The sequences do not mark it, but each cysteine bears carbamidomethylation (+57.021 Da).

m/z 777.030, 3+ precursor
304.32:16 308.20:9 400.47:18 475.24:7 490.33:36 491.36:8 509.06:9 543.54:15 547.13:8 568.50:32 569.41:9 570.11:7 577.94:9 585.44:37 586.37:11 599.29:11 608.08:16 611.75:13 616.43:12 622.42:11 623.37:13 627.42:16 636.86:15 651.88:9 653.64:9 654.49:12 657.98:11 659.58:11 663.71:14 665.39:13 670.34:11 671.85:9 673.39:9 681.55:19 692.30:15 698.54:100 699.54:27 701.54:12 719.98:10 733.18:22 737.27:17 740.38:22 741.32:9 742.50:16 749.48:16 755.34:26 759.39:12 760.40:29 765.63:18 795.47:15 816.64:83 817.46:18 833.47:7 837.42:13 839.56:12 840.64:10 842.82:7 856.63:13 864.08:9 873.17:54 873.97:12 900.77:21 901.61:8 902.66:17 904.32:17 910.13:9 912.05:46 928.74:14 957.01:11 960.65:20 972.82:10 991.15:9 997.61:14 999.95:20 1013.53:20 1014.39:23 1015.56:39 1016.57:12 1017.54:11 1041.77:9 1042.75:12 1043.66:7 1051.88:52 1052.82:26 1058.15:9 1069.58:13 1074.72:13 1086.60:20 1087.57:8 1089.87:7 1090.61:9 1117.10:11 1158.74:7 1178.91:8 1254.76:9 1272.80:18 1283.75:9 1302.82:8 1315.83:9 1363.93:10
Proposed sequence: INPFLLGTMAGGAADCSYWER (prob. 99%)
Modified residues: only the fixed ones | Formula: C103H153N27O31S2 | Explained intensity: 40% | Bond coverage: 11 of 20 | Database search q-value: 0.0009 | Protein match: Proteasome subunit beta (ACA1_048200, L8GCZ8) | Position in protein: 98-118 | Organism: Acanthamoeba castellanii | Precursor neutral mass: 2328.068 Da | Order taken from the database: I1-N2, P3-L5, G7-T8, A10-G11, G12-A13, D15-C16, S17-Y18, E20-R21
Annotation: b6 698.54, y15++ 816.64, y16++ 873.17, y19++ 1051.88, y7 1015.56, b5 585.44, y3 490.33, b5-NH3 568.50, b6 iso1 699.54, y5 740.38, y8 1086.60, b19++ 1013.53, y2 304.32, y10++ 608.08, b16++ 795.47, b8 856.63, y7 iso1 1016.57, b5 iso1 586.37, b14++ 657.98, b13++ 622.42, y5 iso1 741.32, b5-NH3 iso1 569.41, y12++ 671.85, y8 iso1 1087.57, y3 iso1 491.36

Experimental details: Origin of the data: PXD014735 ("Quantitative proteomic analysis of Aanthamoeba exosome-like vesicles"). Sample from Acanthamoeba castellanii. Conditions of this sample: strain: ATCC 30010; material: extracellular vesicles from culture supernatant; medium: PYG medium (proteose peptone yeast extract glucose); extract: exosome-like vesicle protein, trypsin digest, desalted. enzyme=trypsin. Spectra were recorded on LTQ Orbitrap using CID fragmentation. MS2 resolution: low (0.5 m/z tolerance).